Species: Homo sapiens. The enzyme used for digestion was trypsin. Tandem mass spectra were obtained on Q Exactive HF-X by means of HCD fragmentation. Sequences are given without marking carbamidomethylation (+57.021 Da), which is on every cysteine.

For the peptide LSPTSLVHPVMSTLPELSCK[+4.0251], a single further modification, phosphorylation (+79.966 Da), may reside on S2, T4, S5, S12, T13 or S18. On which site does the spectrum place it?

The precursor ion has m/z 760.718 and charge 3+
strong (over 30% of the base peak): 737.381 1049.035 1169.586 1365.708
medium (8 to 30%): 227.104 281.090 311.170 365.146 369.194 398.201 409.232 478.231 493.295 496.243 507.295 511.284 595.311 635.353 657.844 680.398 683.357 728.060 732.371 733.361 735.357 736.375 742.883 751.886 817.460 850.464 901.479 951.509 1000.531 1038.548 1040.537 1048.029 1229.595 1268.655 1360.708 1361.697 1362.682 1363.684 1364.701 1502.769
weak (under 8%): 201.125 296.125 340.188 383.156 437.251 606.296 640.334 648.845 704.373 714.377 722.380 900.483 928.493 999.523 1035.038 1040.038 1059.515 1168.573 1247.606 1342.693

The site is S2, and the peptide is written LS[+79.9663]PTSLVHPVMSTLPELSCK[+4.0251]. The ions b2 at 281.090 and y18++ at 1000.531 fit S2 and not T4. A fit to b2 at 281.090, y16++ at 901.479 and y18++ at 1000.531 is obtained with S2 and not with S5. Fits S2, not S12: y9 at 1038.548, y10 at 1169.586 and y12 at 1365.708.

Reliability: firm, 98%
Marked peaks: internal-SL 201.13; internal-PE 227.10; b2 281.09; y2 311.17; internal-LPE 340.19; y6++ 369.19; y3 398.20; b8-H3PO4++ 409.23; internal-SLVH 437.25; b10-H3PO4++ 507.30; y4 511.28; internal-PTSLVH 635.35; y5 640.33; b7-H3PO4 680.40; y12++ 683.36; p-H3PO4+++ 728.06; y6 737.38; y13-H2O++ 742.88; y13++ 751.89; b8-H3PO4 817.46; y7 850.46; y16++ 901.48; y8 951.51; y18++ 1000.53; y19-H3PO4++ 1035.04; y9 1038.55; y10 1169.59; y11 1268.66; y12 1365.71; y13 1502.77